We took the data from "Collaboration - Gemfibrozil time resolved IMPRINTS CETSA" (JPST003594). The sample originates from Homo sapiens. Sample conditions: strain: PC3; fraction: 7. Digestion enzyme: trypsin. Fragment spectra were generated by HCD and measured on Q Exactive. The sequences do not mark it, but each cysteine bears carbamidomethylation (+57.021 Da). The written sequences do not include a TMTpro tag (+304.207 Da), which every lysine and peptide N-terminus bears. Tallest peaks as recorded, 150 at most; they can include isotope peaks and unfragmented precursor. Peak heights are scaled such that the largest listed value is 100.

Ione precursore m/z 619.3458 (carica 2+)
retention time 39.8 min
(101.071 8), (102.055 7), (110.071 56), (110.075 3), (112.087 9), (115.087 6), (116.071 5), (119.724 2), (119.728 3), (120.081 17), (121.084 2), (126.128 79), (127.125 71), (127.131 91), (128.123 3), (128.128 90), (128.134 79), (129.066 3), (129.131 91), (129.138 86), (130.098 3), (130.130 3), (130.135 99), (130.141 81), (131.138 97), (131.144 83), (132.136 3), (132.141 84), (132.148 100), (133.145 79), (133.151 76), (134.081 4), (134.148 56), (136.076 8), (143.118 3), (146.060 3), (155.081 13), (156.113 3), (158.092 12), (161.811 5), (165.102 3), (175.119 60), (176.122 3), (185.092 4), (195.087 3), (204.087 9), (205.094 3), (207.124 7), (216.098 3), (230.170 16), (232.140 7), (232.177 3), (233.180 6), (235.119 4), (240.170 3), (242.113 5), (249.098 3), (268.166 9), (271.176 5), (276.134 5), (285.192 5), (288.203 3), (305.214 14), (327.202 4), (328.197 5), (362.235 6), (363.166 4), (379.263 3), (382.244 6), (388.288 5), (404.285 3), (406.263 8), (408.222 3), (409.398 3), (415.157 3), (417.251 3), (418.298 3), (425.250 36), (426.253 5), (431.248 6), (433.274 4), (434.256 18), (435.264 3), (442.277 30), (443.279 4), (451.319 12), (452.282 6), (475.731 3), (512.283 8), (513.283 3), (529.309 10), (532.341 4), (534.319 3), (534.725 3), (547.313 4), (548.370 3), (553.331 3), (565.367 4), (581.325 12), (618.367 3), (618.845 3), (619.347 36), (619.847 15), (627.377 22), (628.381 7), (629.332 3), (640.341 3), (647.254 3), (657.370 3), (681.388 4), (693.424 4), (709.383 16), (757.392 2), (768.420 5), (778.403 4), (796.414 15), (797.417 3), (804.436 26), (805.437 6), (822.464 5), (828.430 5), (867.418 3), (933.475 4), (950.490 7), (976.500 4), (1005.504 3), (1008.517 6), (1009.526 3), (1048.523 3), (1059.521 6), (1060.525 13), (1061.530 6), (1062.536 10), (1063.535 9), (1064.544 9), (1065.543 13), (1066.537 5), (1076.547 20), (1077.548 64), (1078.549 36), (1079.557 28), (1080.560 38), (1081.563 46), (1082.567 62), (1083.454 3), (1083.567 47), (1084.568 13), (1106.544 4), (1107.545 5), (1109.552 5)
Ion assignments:
101.07: Imm-Q
102.06: Imm-E
112.09: Imm-R-NH3
120.08: Imm-F
121.08: Imm-F isotope
126.13: reporter
127.13: reporter
127.13: reporter
128.12: reporter
128.13: reporter
128.13: reporter
129.13: reporter
129.14: reporter
130.13: reporter
130.14: reporter
130.14: reporter
131.14: reporter
131.14: reporter
132.14: reporter
132.14: reporter
132.15: reporter
133.15: reporter
133.15: reporter
134.15: reporter
158.09: y1-NH3+
175.12: y1+
176.12: y1+ isotope
242.11: int(SPG)
268.17: int(PGL)
271.18: y2-NH3+
288.20: y2+
305.21: intact tag
328.20: y3-NH3+
363.17: int(FQS)
406.26: a1+
425.25: y4-NH3+
426.25: y4-NH3+ isotope
434.26: b1+
435.26: b1+ isotope
442.28: y4+
443.28: y4+ isotope
512.28: y5-NH3+
513.28: y5-NH3+ isotope
529.31: y5+
553.33: a2+
581.33: b2+
619.35: precursor++
619.85: precursor++ isotope
640.34: y6-NH3+
657.37: y6+
681.39: a3+
709.38: b3+
768.42: a4+
778.40: b4-H2O+
796.41: b4+
797.42: b4+ isotope
804.44: y7+
805.44: y7+ isotope
950.49: b6+
Rank 1: EFQSPGLR, probability 0.99
Modifications: only the fixed ones | Chemical formula: C49[13C]7H89N13[15N]2O16 | Bond coverage: 6 of 7 | Protein match: Small integral membrane protein 8 (SMIM8, Q96KF7) | Protein's organism: Homo sapiens